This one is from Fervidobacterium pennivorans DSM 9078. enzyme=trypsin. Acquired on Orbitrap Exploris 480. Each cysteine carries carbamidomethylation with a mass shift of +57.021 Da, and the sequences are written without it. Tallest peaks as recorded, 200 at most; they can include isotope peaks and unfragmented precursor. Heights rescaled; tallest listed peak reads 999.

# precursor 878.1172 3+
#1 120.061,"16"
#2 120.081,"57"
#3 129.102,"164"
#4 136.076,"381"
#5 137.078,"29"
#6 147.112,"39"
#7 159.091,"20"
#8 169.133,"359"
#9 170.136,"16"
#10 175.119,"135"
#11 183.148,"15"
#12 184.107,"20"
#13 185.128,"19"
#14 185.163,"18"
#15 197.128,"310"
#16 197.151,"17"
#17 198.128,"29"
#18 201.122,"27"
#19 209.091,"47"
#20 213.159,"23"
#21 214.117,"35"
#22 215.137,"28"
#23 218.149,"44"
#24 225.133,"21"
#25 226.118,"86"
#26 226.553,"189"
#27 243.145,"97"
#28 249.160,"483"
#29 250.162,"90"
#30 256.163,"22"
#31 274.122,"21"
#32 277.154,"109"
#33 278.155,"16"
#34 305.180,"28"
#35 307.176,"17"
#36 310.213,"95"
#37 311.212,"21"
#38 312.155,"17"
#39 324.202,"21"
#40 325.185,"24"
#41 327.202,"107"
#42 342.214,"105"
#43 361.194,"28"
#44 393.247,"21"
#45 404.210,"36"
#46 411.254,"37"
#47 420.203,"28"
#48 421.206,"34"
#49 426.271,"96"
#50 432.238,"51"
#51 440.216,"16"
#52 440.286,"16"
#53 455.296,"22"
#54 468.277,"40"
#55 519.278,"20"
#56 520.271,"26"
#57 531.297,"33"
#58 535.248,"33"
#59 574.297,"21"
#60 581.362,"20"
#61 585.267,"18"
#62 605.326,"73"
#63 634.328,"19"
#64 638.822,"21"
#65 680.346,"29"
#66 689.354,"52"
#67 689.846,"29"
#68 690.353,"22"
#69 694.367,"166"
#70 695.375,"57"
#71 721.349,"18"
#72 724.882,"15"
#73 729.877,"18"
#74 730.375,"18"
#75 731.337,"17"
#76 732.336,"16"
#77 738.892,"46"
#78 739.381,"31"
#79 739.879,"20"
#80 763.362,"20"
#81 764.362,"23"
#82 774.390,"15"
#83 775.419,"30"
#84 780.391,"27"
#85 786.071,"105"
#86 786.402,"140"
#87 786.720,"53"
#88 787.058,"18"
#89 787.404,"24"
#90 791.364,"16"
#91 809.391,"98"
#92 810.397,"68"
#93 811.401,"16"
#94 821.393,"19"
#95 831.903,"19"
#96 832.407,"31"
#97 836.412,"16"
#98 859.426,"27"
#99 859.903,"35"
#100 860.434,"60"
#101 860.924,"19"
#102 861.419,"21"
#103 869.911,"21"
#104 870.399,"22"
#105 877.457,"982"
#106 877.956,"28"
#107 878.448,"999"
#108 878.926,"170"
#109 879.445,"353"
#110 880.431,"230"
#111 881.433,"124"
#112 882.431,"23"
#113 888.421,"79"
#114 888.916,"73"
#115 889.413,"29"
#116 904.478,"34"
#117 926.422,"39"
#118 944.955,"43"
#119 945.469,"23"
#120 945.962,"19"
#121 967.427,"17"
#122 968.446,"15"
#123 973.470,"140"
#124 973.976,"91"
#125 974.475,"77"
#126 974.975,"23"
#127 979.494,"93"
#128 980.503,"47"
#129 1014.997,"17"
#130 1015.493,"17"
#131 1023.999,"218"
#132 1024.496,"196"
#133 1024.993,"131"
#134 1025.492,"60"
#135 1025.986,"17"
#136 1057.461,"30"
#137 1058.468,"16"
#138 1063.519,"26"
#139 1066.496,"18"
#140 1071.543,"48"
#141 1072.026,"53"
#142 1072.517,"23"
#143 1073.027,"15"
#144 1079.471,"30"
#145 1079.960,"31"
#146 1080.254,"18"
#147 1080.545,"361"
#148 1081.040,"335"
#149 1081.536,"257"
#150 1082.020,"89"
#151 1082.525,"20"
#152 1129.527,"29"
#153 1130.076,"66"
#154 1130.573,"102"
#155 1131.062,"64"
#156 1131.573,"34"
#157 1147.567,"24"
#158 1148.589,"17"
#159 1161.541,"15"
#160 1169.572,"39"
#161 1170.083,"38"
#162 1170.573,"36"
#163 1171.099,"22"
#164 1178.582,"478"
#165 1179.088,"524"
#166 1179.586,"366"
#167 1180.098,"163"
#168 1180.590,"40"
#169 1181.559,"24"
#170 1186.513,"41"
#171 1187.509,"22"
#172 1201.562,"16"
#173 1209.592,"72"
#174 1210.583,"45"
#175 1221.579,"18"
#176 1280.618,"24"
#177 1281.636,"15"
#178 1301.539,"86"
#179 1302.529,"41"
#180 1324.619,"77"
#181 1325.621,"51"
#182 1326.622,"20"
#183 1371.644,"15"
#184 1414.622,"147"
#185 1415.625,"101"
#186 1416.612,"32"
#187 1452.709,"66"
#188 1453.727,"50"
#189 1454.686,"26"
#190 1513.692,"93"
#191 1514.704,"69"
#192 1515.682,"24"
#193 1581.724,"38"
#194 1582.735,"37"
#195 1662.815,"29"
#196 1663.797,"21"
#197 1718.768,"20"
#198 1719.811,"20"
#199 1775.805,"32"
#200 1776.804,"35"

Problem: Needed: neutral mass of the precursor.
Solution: 2631.330 Da, from (m/z − 1.00728) × 3.

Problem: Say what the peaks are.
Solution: 175.12 (y1 +R), 361.19 (y2 +W), 432.24 (y3 +A), 531.30 (y4 +V), 694.37 (y5 +Y), 809.39 (y6 +D), 880.43 (y7 +A), 979.49 (y8 +V), 1080.55 (y9 +T), 1209.59 (y10 +E), 1324.62 (y11 +D), 1452.71 (y12 +K), 1581.72 (y13 +E), 791.36 (y13^2), 859.90 (y14^2 +H), 1775.81 (y15 +G), 888.42 (y15^2), 944.96 (y16^2 +I), 973.47 (y17^2 +G), 1024.00 (y18^2 +T), 1130.08 (y20^2 +VL), 1178.58 (y21^2 +P), 786.07 (y21^3), 277.15 (b2 +YI), 1063.52 (y9-NH3), 1015.00 (y18-H2O^2), 1071.54 (y19-H2O^2), 1072.03 (y19-NH3^2), 1169.57 (y21-H2O^2), 249.16 (a2), 169.13 (int(PV-CO)), 185.16 (int(VL-CO)), 197.13 (int(PV)), 201.12 (int(TV)), 213.16 (int(VL)), 215.14 (int(LT)), 310.21 (int(IPV)), 468.28 (int(PVLTG)), 581.36 (int(PVLTGI)), 136.08 (imm. Y), 159.09 (imm. W), 137.08 (imm. Y iso1), 170.14 (int(PV-CO) iso1), 250.16 (a2 iso1), 278.16 (b2 iso1), 695.38 (y5 iso1), 786.40 (y21^3 iso1), 810.40 (y6 iso1), 811.40 (y6 iso2), 881.43 (y7 iso1), 882.43 (y7 iso2), 888.92 (y15^2 iso1), 889.41 (y15^2 iso2), 973.98 (y17^2 iso1), 974.48 (y17^2 iso2), 974.98 (y17^2 iso3), 980.50 (y8 iso1), 1015.49 (y18-H2O^2 iso1), 1024.50 (y18^2 iso1), 1024.99 (y18^2 iso2), 1025.49 (y18^2 iso3), 1130.57 (y20^2 iso1), 1170.08 (y21-H2O^2 iso1), 1179.09 (y21^2 iso1), 1179.59 (y21^2 iso2), 1180.10 (y21^2 iso3), 1325.62 (y11 iso1), 1326.62 (y11 iso2), 1582.74 (y13 iso1), 1776.80 (y15 iso1)

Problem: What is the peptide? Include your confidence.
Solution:
1. YIPVLTGIGHEKDETVADYVAWR: confident, 99%
Another precursor seems to contribute: NKVLDEMYEVMGEAK (2+), giving 147.11 (y1), 218.15 (y2), 243.15 (b2), 342.21 (b3), 404.21 (y4), 455.30 (b4), 763.36 (y7), 926.42 (y8), 1057.46 (y9), 1186.51 (y10), 1221.58 (b10), 1301.54 (y11), 1414.62 (y12), 1513.69 (y13)